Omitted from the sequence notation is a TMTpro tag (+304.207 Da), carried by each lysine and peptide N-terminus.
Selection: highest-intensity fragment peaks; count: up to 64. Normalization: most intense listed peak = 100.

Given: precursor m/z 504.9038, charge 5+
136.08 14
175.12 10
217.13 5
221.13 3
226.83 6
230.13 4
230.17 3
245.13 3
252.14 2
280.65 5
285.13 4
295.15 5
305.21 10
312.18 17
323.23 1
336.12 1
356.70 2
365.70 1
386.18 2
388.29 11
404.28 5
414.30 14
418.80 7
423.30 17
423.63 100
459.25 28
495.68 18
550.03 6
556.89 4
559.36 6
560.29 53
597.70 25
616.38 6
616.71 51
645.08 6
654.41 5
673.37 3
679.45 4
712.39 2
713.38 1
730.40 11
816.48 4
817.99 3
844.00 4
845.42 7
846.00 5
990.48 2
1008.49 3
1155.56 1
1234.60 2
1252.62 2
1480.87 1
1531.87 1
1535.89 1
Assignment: VKKPFYDGLTFHR
Conf.: 0.99
Modifications: only the fixed ones
Calculated mass: 2519.4834 Da
Precursor error: -0.3 ppm
Explained intensity: 75%
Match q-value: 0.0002
Protein: Peptidyl-prolyl cis-trans isomerase (ppiA, Q6MRB4)
Protein's organism: Bdellovibrio bacteriovorus
Precursor neutral mass: 2519.483 Da
Residues whose order the peaks leave open: none
What each peak is:
  175.12 y1
  312.18 y2
  459.25 y3
  230.13 y3++
  560.29 y4
  280.65 y4++
  673.37 y5
  730.40 y6
  365.70 y6++
  1008.49 y8
  1155.56 y9
  1252.62 y10
  404.28 b1
  418.80 b2++
  423.63 b3+++
  559.36 b6+++
  597.70 b7+++
  616.71 b8+++
  654.41 b9+++
  295.15 y2-NH3
  712.39 y6-H2O
  713.38 y6-NH3
  356.70 y6-H2O++
  990.48 y8-H2O
  1234.60 y10-H2O
  217.13 PF-CO internal
  245.13 PF internal
  285.13 FH internal
  336.12 YDG internal
  386.18 TFH internal
  136.08 immonium Y
  305.21 whole tag

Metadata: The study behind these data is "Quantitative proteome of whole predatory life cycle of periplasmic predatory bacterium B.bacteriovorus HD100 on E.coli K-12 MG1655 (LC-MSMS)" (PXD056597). The material is from Bdellovibrio bacteriovorus HD100. Sample details: strain: HD100 and K-12 MG1655; material: cell pellet; genotype: wild type; medium: Ca/HEPES buffer. Proteins were proteolysed with trypsin. MS used: Orbitrap Fusion Lumos.